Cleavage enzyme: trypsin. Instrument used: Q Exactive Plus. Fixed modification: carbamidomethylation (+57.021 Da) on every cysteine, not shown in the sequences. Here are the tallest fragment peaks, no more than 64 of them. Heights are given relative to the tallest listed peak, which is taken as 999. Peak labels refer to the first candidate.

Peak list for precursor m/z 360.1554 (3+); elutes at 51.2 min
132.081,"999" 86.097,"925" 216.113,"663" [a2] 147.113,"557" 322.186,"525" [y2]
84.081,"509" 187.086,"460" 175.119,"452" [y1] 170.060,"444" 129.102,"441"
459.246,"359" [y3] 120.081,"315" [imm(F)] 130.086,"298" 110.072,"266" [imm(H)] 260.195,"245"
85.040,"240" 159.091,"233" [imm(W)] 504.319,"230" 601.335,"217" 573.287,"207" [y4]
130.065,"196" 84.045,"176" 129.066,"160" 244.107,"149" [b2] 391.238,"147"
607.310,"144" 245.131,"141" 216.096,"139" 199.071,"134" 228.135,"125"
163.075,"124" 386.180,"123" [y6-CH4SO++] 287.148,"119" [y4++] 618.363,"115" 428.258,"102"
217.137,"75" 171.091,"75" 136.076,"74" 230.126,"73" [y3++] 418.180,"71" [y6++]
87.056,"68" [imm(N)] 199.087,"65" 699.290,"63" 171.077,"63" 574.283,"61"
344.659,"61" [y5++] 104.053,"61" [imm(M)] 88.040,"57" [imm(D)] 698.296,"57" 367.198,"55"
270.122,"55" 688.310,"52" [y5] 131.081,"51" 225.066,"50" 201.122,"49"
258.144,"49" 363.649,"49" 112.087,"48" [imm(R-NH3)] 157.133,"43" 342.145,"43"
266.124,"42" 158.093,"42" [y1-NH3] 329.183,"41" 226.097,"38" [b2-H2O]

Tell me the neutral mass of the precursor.
A neutral mass of 1077.444 Da follows from (m/z − 1.00728) × 3.

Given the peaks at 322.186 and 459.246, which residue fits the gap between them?
A gap of 137.060 fits histidine (H), residue mass 137.059.

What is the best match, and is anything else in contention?
  GWM[Oxidation]DNHFR (0.99)

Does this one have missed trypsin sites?
No site was missed.